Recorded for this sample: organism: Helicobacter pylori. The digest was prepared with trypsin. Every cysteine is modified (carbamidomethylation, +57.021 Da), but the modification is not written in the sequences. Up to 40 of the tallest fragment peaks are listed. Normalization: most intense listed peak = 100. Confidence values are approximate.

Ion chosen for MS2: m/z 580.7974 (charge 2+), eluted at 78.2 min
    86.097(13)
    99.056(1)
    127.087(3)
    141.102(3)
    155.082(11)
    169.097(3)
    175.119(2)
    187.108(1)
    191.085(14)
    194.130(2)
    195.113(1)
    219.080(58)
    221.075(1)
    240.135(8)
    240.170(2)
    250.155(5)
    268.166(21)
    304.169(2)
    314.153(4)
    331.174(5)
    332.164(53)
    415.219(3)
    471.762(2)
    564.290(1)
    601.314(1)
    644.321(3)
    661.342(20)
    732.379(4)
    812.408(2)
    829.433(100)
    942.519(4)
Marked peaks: y1 +R at 175.119; y5 at 564.290; y6 +P at 661.342; y6(2+) at 331.174; y7 +A at 732.379; y8 +P at 829.433; y8(2+) at 415.219; y9 +L at 942.519; y9(2+) at 471.762; b2 +M[+15.9949]A at 219.080; b3 +L at 332.164; y6-NH3 at 644.321; y8-NH3 at 812.408; b2-CH4SO at 155.082; b3-CH4SO at 268.166; b3-H2O at 314.153; a2 at 191.085; a3 at 304.169; int. PA-CO at 141.102; int. PA at 169.097; imm. L/I at 86.097
Peptide call: M[+15.9949]ALPAPGFNAR
Confidence: very strong
Elemental formula: C51H81N15O14S
Calculated mass: 1159.5808 Da
Intensity explained: 92%
Backbone bonds with an ion: 6 of 10